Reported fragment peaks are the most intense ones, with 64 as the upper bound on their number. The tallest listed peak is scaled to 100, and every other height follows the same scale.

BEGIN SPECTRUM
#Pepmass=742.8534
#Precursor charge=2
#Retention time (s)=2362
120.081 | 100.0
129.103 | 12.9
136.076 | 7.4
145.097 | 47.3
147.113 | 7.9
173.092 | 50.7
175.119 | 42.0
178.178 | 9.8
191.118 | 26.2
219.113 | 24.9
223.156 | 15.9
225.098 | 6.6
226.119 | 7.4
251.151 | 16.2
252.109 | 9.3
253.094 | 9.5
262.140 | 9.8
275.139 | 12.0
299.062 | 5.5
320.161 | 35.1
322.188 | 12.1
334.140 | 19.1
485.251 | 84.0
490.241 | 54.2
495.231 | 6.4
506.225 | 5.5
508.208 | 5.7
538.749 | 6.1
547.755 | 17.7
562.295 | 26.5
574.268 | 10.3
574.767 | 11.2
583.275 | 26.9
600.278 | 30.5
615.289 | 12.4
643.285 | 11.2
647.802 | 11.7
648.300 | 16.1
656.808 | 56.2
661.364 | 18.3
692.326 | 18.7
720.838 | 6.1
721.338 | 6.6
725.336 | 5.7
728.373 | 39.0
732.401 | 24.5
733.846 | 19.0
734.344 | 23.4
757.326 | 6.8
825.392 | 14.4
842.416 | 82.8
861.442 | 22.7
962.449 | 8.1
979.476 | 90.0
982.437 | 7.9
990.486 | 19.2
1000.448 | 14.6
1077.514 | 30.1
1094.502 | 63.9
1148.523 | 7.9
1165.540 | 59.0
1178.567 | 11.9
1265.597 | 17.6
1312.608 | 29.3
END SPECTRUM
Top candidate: TAFADHNKDYFR (almost certain, 99%)
PTMs: none; Calculated mass: 1483.6844 Da; Explained intensity: 81%; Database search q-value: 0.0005; Observed mass: 1483.692 Da; Residues whose order the peaks leave open: none
Ions assigned:
mz,ion
120.081,imm(F)
136.076,imm(Y)
145.097,a(2)+
173.092,b(2)+
175.119,y(1)+
191.118,int. AF-CO
219.113,int. AF
225.098,int. DH-CO
252.109,int. HN
253.094,int. DH
320.161,b(3)+
322.188,y(2)+
334.140,int. FAD
485.251,y(3)+
490.241,y(7)++
495.231,int. DHNK
506.225,b(5)+
538.749,y(8)-H2O++
547.755,y(8)++
574.268,y(9)-H2O++
574.767,y(9)-H2O++ 13C
583.275,y(9)++
600.278,y(4)+
615.289,a(6)+
643.285,b(6)+
647.802,y(10)-H2O++
648.300,y(10)-NH3++
656.808,y(10)++
692.326,y(11)++
728.373,y(5)+
733.846,parent-H2O++
734.344,parent-NH3++
757.326,b(7)+
825.392,y(6)-NH3+
842.416,y(6)+
962.449,y(7)-NH3+
979.476,y(7)+
982.437,b(9)-H2O+
1000.448,b(9)+
1094.502,y(8)+
1148.523,y(9)-NH3+
1165.540,y(9)+
1312.608,y(10)+

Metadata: Proteins were cut into peptides with trypsin. Fragmentation: HCD; instrument: Orbitrap Fusion Lumos.